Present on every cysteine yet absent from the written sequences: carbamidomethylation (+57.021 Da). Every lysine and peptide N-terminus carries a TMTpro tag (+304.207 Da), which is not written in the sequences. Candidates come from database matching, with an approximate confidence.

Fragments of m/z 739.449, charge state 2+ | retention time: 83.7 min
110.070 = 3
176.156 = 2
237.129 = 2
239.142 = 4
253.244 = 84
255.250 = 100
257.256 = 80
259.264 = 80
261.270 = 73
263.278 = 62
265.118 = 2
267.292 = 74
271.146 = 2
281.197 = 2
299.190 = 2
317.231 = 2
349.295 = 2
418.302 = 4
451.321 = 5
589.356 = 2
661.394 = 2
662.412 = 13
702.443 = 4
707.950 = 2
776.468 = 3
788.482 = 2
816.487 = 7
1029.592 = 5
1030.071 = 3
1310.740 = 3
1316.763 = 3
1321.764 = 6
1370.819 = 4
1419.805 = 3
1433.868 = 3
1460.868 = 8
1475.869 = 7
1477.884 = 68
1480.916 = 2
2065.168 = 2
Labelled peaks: y1 = 451.321 | y3 = 662.412 | y4 = 776.468 | b3 = 589.356 | b4 = 702.443 | b5 = 816.487 | prec = 1477.884
Suggested sequence: VANLNNPK
Assignment confidence: good, 90%
Other possibilities: none
Monoisotopic mass: 1476.8910 Da | Intensity explained: 14% | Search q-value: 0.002 | Neutral mass: 1476.883 Da | Residues the ladder does not order: V1-N3, N6-P7

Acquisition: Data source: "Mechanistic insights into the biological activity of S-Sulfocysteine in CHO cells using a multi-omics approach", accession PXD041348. Biological source: Cricetulus griseus. Cell pellets lysed in RIPA, reduced/alkylated, on-bead trypsin digestion (KingFisher), TMTpro 16plex labeling, mixed, high-pH reversed-phase fractionation; nanoLC on Aurora C18 column with timsTOF Pro in DDA-PASEF positive mode. Experimental condition: run type: fraction series; strain: CHO-K1 GS; material: cells; extract: tryptic peptides, high pH reversed-phase fraction; fraction: fraction 4. Digestion enzyme: trypsin. Tandem mass spectra were obtained on timsTOF Pro.